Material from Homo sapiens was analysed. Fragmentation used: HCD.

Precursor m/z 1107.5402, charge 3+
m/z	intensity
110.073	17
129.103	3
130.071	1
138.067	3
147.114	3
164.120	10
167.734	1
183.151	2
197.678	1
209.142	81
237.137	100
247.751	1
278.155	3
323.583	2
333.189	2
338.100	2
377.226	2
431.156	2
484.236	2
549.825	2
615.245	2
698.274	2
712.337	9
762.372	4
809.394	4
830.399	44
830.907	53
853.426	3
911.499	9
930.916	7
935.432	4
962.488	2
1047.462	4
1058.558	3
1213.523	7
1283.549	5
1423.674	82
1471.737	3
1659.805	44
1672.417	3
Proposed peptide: (ac)-KDHSYKAAPVSC(cam)FKHVPLYDQWEDVMK
Estimated probability: 85%
Could also be: something unlisted, probability 15%
Formula: C151H222N38O43S2
Error: +5.8 ppm
Bond coverage: 7 of 26
Residues whose order the peaks leave open: K1-K14, H15-V16, P17-L18, Y19-D20, Q21-D24
Peak identities: imm. H 110.073; y1-H2O 129.103; y1 147.114; int. HV-CO 209.142; int. HV 237.137; y2 278.155; y3 377.226; int. WED 431.156; y11 2+ 712.337; y13 2+ 830.399; y13 2+ iso1 830.907; y7 935.432; y9 1213.523; y11 1423.674; y13 1659.805